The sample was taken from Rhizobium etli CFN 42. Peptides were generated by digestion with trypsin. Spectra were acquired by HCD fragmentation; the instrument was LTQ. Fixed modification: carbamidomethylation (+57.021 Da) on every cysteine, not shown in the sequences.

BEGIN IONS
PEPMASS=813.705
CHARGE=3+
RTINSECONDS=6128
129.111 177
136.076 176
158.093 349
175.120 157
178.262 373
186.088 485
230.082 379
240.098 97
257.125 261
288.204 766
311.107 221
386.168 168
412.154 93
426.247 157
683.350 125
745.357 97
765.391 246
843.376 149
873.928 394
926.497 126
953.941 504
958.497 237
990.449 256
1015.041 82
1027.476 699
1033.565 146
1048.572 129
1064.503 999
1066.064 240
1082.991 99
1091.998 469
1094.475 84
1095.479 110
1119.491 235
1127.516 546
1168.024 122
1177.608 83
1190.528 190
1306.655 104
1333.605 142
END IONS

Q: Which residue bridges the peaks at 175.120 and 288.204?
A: The spacing of 113.084 matches leucine or isoleucine (L/I), whose residue mass is 113.084.

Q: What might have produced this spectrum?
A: NAAEFCGTVRPGDPSDYQADIR [near certain]

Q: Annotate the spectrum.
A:
136.076 → Y immonium
158.093 → a2
175.120 → y1
186.088 → b2
240.098 → b3-NH3
257.125 → b3
288.204 → y2
386.168 → b4
745.357 → y13++
765.391 → y6
873.928 → y16++
953.941 → y17++
1027.476 → y18++
1064.503 → y9
1082.991 → y19-H2O++
1091.998 → y19++
1127.516 → y20++
1333.605 → y12

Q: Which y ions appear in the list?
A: y1, y2, y6, y9, y12, y13, y16, y17, y18, y19 and y20.